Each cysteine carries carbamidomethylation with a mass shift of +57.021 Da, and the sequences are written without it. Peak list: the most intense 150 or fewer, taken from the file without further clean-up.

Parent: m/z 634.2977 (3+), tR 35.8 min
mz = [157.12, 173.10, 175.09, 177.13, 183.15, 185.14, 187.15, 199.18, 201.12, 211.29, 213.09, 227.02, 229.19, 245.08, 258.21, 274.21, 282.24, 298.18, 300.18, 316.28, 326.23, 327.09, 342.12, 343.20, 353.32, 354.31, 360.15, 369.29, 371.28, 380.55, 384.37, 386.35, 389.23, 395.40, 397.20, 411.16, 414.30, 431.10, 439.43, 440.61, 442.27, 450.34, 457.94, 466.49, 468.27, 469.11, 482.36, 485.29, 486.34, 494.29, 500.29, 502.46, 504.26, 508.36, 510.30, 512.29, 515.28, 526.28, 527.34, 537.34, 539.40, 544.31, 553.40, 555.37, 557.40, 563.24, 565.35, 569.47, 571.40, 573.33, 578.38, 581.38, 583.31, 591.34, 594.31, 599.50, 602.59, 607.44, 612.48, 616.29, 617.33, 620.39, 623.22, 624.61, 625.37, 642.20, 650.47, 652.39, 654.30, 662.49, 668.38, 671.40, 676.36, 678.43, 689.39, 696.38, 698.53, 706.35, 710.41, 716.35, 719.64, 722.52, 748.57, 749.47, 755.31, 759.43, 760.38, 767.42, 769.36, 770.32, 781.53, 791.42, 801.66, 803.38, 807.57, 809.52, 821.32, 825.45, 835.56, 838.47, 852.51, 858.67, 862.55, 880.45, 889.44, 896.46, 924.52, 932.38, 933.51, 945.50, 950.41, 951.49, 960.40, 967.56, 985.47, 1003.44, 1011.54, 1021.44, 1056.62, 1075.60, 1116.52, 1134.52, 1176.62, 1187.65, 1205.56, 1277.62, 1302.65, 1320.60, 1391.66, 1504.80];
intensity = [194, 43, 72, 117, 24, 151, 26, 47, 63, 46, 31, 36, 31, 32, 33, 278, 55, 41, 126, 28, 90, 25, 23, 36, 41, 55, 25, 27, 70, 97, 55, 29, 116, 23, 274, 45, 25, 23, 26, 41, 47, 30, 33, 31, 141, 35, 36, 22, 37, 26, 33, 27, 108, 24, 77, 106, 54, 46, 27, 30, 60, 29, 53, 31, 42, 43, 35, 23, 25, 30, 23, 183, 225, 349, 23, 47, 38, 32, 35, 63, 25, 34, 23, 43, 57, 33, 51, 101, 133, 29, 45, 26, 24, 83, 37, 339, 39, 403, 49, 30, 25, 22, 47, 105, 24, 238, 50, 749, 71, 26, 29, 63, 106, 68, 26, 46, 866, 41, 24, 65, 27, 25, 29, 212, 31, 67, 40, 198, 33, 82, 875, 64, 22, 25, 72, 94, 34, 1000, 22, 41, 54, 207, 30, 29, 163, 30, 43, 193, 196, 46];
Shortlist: {"AIDPLADALAEDDSDDVR": "secure"}
Mods: none | Elemental formula: C78H125N21O34 | Calculated mass: 1899.8698 Da | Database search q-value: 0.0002 | Observed mass: 1899.871 Da
Labelled peaks:
1021.44 → y9
950.41 → y8
821.32 → y7
767.42 → b8
706.35 → y6
591.34 → y5
696.38 → b7 or y13²⁺
274.21 → y2
397.20 → b4
880.45 → b9
1134.52 → y10
932.38 → y8-H2O
1391.66 → y13
157.12 → a2 or y1-H2O
1320.60 → y12
581.38 → b6
1205.56 → y11
185.14 → b2
300.18 → b3
389.23 → y3
504.26 → y4
801.66 → y15²⁺
749.47 → b8-H2O
1003.44 → y9-H2O
678.43 → b7-H2O
510.30 → b5
175.09 → y1
371.28 → y3-H2O
803.38 → y7-H2O
1504.80 → y14
573.33 → y5-H2O

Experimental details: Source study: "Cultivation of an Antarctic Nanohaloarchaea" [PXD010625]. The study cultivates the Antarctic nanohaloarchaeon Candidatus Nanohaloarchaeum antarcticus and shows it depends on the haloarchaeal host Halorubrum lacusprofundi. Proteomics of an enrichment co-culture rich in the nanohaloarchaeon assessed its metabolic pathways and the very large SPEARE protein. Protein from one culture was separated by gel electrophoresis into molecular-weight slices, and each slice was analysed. Enzyme used for proteolysis: trypsin. Mass spectrometer used: Orbitrap Fusion Lumos. The fragment scans are low resolution (about ±0.5 m/z).